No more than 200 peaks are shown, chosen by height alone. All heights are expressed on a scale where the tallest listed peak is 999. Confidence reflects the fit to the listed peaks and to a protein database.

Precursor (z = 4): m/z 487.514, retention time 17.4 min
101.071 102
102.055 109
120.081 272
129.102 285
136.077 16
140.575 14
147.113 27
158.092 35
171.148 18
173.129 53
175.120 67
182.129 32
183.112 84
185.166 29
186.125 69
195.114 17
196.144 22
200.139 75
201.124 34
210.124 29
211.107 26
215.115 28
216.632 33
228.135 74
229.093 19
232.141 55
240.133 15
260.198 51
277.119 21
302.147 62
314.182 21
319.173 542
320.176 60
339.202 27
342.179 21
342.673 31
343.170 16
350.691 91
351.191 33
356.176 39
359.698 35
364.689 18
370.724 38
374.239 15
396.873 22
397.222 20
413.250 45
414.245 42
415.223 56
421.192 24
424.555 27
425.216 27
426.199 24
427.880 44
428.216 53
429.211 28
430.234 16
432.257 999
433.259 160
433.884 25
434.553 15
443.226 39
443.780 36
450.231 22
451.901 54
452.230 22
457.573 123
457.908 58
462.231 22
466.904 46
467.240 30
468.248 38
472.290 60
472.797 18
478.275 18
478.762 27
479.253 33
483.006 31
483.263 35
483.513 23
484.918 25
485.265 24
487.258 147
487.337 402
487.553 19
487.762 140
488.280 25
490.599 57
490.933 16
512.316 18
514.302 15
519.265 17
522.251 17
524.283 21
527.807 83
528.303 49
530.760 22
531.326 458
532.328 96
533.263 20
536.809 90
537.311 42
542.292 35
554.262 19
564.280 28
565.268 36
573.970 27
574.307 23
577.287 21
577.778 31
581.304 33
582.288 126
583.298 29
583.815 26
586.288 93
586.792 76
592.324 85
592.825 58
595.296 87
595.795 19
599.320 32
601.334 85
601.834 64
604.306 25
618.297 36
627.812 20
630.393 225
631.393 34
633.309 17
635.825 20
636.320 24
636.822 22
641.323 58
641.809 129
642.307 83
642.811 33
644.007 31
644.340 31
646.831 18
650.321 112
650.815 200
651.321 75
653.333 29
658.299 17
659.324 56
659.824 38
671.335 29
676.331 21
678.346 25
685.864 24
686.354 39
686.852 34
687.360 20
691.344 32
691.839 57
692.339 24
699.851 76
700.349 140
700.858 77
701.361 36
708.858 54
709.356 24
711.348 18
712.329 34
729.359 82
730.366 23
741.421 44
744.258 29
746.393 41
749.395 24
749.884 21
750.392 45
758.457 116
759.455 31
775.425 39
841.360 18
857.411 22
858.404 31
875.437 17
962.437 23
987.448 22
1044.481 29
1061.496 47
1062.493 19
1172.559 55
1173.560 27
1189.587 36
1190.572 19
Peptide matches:
* QVKENFEEGKQVVISGR (confidence 99%)
Molecular formula: C84H139N25O28
Monoisotopic mass: 1946.0221 Da
Intensity explained: 63%
Bond coverage: 14 of 16
Organism: Cellulophaga lytica
Residues whose order the peaks leave open: Q1-V2, K3-E4
Annotation: 175.120: y1; 232.141: y2; 319.173: y3; 432.257: y4; 216.632: y4(2+); 531.326: y5; 630.393: y6; 758.457: y7; 443.780: y8(2+); 472.290: y9(2+); 536.809: y10(2+); 601.334: y11(2+); 573.970: y15(3+); 228.135: b2; 485.265: b4; 599.320: b5; 746.393: b6; 875.437: b7; 1061.496: b9; 1189.587: b10; 595.296: b10(2+); 659.324: b11(2+); 708.858: b12(2+); 158.092: y1-NH3; 215.115: y2-NH3; 302.147: y3-NH3; 414.245: y4-H2O; 514.302: y5-NH3; 741.421: y7-NH3; 370.724: y7-H2O(2+); 527.807: y10-H2O(2+); 592.324: y11-H2O(2+); 210.124: b2-H2O; 211.107: b2-NH3; 339.202: b3-NH3; 468.248: b4-NH3; 581.304: b5-H2O; 582.288: b5-NH3; 729.359: b6-NH3; 364.689: b6-H2O(2+); 857.411: b7-H2O; 858.404: b7-NH3; 429.211: b7-H2O(2+); 987.448: b8-NH3; 1044.481: b9-NH3; 522.251: b9-H2O(2+); 1172.559: b10-NH3; 586.288: b10-H2O(2+); 650.321: b11-H2O(2+); 650.815: b11-NH3(2+); 699.851: b12-H2O(2+); 700.349: b12-NH3(2+); 749.395: b13-H2O(2+); 749.884: b13-NH3(2+); 101.071: a1; 200.139: a2; 483.006: precursor-H2O(4+); 483.263: precursor-NH3(4+); 173.129: IS-CO internal; 183.112: IS-H2O internal; 186.125: GK internal; 201.124: IS internal; 277.119: FE internal; 314.182: GKQ internal; 413.250: GKQV internal; 443.226: EGKQ internal; 102.055: imm(E); 120.081: imm(F); 320.176: y3 M+1; 433.259: y4 M+1; 483.513: precursor-NH3(4+) M+1; 532.328: y5 M+1; 537.311: y10(2+) M+1; 574.307: y15(3+) M+1; 586.792: b10-H2O(2+) M+1; 592.825: y11-H2O(2+) M+1; 595.795: b10(2+) M+1; 601.834: y11(2+) M+1; 631.393: y6 M+1; 651.321: b11-NH3(2+) M+1; 659.824: b11(2+) M+1; 709.356: b12(2+) M+1; 730.366: b6-NH3 M+1; 759.455: y7 M+1; 1062.493: b9 M+1; 1173.560: b10-NH3 M+1

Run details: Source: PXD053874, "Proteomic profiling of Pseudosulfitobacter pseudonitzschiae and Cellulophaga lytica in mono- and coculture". Species listed for the study: Cellulophaga lytica and Pseudosulfitobacter pseudonitzschiae. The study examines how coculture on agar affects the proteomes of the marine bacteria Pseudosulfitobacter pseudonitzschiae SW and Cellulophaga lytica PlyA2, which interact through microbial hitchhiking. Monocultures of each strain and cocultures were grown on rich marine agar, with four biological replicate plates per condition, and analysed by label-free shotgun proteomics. Conditions of this sample: material: cells from agar colonies; medium: RMAR agar (1.2% agar). Digestion protease: trypsin. Run on Orbitrap Exploris 480, fragmented with HCD.